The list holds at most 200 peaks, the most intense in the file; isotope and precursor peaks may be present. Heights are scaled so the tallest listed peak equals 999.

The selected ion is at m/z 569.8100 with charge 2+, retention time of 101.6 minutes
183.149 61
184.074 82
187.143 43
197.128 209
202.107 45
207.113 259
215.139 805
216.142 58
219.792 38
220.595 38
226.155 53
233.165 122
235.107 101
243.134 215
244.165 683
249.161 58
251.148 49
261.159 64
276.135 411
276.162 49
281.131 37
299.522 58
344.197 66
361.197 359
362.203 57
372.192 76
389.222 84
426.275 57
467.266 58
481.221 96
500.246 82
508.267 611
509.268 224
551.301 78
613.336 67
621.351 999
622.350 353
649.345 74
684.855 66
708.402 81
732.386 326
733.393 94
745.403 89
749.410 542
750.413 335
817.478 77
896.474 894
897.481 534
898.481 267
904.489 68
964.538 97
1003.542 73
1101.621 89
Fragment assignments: 361.197 -> y2 | 508.267 -> y3 | 621.351 -> y4 | 749.410 -> y5 | 896.474 -> y6 | 243.134 -> b2 | 732.386 -> y5-NH3 | 372.192 -> b3-H2O | 500.246 -> b4-H2O | 613.336 -> b5-H2O | 215.139 -> a2 | 233.165 -> int. IF-CO | 261.159 -> int. IF | 276.135 -> int. FQ | 216.142 -> a2 13C | 362.203 -> y2 13C | 509.268 -> y3 13C | 622.350 -> y4 13C | 733.393 -> y5-NH3 13C | 750.413 -> y5 13C | 897.481 -> y6 13C | 898.481 -> y6 13C2
Candidate sequences:
1. EIFQLFWR (high, 99%)
PTMs: none
Theoretical neutral mass: 1137.5971 Da
Precursor error: +7.3 ppm
Share of listed intensity explained: 71%
Bonds covered: 5 of 7
Residues the ladder does not order: E1-I2, W7-R8

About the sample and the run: Species of origin: Homo sapiens. Experimental condition: strain: U87 glioma cell line; genotype: wild type (parental, without EGFRvIII); treatment: erlotinib; extract: phosphotyrosine immunoprecipitation. The digesting enzyme was trypsin. Spectra were acquired by HCD fragmentation.